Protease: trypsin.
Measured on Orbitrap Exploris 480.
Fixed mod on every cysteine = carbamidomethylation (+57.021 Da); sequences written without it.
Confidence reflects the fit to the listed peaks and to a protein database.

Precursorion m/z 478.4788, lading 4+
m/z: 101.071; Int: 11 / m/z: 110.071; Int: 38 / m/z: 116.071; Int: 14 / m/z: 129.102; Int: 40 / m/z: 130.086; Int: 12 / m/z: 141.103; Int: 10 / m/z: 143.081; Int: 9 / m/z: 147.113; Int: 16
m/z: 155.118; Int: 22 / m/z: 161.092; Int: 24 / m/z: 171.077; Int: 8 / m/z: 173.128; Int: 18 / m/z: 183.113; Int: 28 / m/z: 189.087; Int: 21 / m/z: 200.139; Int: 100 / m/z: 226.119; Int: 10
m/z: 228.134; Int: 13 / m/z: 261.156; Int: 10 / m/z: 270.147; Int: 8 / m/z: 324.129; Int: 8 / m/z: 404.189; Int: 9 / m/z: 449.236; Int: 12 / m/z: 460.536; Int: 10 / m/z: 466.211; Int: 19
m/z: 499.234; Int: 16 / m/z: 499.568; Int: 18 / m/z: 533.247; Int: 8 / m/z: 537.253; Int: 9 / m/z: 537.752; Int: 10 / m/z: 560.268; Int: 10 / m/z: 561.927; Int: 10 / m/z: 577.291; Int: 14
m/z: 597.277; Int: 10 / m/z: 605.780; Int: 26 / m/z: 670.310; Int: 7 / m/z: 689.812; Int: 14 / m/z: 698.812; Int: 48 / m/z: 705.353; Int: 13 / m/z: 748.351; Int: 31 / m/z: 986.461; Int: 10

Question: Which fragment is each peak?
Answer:
ion	m/z
y1+	147.11
y2+	261.16
y4+	449.24
y5+	577.29
y6+	705.35
y9+	986.46
y10++	537.25
y11++	605.78
y11+++	404.19
y12++	670.31
y13++	698.81
y13+++	466.21
y14++	748.35
y14+++	499.23
y16+++	561.93
b2+	228.13
y1-H2O+	129.10
y1-NH3+	130.09
y5-NH3+	560.27
y13-H2O++	689.81
a2+	200.14
int ST-CO	161.09
int ST-H2O	171.08
int ST	189.09
int GEH	324.13
imm. Q	101.07
imm. H	110.07
y14+++ M+1	499.57
y10++ M+1	537.75

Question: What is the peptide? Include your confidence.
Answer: NLSTVGEHSSGHQQSTNK [confident, 99%]

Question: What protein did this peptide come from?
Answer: Small ribosomal subunit protein mS45 (MRPS35, P53292), residues 273 to 290.